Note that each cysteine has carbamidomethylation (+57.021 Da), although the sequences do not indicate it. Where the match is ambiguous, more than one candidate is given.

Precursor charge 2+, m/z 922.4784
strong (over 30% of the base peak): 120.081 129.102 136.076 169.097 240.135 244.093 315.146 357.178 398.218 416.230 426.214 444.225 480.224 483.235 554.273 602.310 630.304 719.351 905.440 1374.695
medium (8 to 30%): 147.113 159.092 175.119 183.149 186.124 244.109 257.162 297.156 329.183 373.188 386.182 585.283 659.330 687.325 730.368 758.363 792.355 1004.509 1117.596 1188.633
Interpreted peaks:
  147.113 y1
  792.355 y6
  905.440 y7
  1004.509 y8
  1117.596 y9
  1188.633 y10
  1374.695 y12
  244.093 b3
  357.178 b4
  129.102 y1-H2O
  329.183 a4
Peptide call: N[+0.9840]GALLGEALVLCNEELK
Conf.: 0.95
Modifications: deamidation on N1; Molecular formula: C79H134N20O28S; Precursor error: +1.4 ppm; Bonds covered: 9 of 16; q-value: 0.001

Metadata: The peptides result from digestion with trypsin. Instrument: Orbitrap Exploris 480, HCD.